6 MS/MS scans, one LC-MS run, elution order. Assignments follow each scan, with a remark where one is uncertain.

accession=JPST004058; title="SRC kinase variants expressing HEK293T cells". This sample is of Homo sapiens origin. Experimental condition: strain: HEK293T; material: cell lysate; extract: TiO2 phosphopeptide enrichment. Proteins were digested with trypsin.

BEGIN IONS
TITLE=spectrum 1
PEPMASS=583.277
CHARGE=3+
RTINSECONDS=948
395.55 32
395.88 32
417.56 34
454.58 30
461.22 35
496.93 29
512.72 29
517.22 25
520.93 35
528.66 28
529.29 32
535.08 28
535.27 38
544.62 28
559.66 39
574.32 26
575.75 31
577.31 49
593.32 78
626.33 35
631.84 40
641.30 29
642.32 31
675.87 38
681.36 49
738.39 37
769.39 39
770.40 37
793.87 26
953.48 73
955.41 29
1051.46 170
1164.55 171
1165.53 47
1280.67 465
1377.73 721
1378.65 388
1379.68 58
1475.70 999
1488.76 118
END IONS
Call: GSQPPPAAESQS(ph)SLRR (0.20) / GSQPPPAAESQSS(ph)LRR (0.20) / GSQPPPAAES(ph)QSSLRR (0.15)
Localization is not certain.
Observed mass: 1746.809 Da
Ions assigned for the leading candidate:
- 1475.70: y13+
- 1377.73: y13-H3PO4+
- 1280.67: y12-H3PO4+
- 1378.65: y12+
- 641.30: y11++
- 793.87: y14-NH3++

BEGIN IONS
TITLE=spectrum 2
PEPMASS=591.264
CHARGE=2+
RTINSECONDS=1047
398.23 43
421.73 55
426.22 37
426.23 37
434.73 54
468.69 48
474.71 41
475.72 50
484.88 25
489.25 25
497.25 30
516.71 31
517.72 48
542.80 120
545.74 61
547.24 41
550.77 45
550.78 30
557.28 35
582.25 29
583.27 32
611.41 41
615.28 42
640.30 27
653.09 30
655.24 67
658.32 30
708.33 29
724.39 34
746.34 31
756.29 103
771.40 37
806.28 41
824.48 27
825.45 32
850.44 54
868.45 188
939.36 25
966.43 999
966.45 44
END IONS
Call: SQPLTS(ph)PESR (0.70) / SQPLTSPES(ph)R (0.20)
Localization is not certain.
Source protein: Utrophin (UTRN, P46939)
Observed mass: 1180.513 Da
Ions assigned for the leading candidate:
- 966.43: y8+
- 868.45: y8-H3PO4+
- 756.29: y6+
- 655.24: y5+
- 434.73: y8-H3PO4++
- 474.71: y8-H2O++
- 771.40: y7-H3PO4+
- 426.23: b4+
- 658.32: y6-H3PO4+
- 582.25: p-H2O++

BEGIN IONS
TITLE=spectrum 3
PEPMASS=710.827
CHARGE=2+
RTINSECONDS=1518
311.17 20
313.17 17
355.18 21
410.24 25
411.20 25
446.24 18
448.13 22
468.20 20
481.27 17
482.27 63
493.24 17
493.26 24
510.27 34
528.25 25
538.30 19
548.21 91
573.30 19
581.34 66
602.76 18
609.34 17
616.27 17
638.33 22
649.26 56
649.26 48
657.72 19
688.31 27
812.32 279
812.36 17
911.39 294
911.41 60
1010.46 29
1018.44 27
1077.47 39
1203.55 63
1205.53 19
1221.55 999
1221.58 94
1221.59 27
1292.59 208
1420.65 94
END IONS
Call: GAAPNVVYTY(ph)TGK (0.99)
Source protein: Cleavage and polyadenylation specificity factor subunit 6 (CPSF6, Q16630)
Observed mass: 1419.639 Da
Ions assigned:
- 1221.55: y10+
- 911.39: y7+
- 812.32: y6+
- 1292.59: y11+
- 1420.65: p+
- 548.21: y4+
- 581.34: a7+
- 1203.55: y10-H2O+
- 482.27: a6+
- 649.26: y5+
- 510.27: b6+
- 1010.46: y8+
- 411.20: b5+
- 311.17: internal-PNV
- 573.30: internal-PNVVY
- 602.76: y10-NH3++
- 493.24: b6-NH3+
- 609.34: b7+

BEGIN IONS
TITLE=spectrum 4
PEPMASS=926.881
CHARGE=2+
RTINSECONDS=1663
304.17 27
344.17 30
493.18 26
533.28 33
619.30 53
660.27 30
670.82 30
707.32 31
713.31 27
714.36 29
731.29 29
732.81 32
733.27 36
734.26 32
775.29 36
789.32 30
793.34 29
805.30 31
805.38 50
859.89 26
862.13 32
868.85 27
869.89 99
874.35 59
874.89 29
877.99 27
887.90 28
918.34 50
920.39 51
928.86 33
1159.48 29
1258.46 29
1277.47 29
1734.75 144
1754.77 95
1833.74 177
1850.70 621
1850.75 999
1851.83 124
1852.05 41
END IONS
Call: LYDSVS(ph)STDGEDSLER (0.35) / LYDSVSS(ph)TDGEDSLER (0.30) / LYDSVSST(ph)DGEDSLER (0.20) / LYDS(ph)VSSTDGEDSLER (0.05)
Localization is not certain.
Source protein: Neurabin-1 (PPP1R9A, Q9ULJ8)
Observed mass: 1851.747 Da
Ions assigned for the leading candidate:
- 619.30: y5+
- 920.39: y8+
- 805.38: y7+
- 1258.46: y11-NH3+
- 731.29: y13++

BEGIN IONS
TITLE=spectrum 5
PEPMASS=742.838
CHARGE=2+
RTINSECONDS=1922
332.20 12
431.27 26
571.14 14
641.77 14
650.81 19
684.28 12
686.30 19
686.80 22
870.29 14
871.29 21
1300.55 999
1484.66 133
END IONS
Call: LAPDY(ph)DALDVANK (0.90)
Source protein: Large ribosomal subunit protein uL23 (RPL23A, P62750)
Observed mass: 1483.661 Da
Ions assigned:
- 1300.55: y11+
- 1484.66: p+
- 431.27: y4+
- 686.30: y12++
- 571.14: internal-PDY(ph)D
- 641.77: y11-H2O++
- 332.20: y3+

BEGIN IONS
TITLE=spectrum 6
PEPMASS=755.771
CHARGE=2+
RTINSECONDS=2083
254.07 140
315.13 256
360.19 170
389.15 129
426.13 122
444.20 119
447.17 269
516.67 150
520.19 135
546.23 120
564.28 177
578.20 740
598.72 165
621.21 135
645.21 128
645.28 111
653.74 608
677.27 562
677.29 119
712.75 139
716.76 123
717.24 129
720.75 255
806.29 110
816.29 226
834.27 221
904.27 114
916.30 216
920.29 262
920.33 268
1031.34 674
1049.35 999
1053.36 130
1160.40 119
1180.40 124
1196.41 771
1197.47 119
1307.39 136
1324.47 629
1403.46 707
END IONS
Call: ADQFEY(ph)VMY(ph)GK (0.99)
Source protein: DNA-directed RNA polymerases I, II, and III subunit RPABC3 (POLR2H, P52434)
Observed mass: 1509.527 Da
Ions assigned:
- 1049.35: y7+
- 1196.41: y8+
- 578.20: y4+
- 1031.34: y7-H2O+
- 1324.47: y9+
- 653.74: y9-H2O++
- 677.27: y5+
- 447.17: y3+
- 920.29: y6+
- 315.13: b3+
- 834.27: b6+
- 916.30: b7-NH3+
- 516.67: y7-NH3++
- 1307.39: b9+
- 444.20: b4-H2O+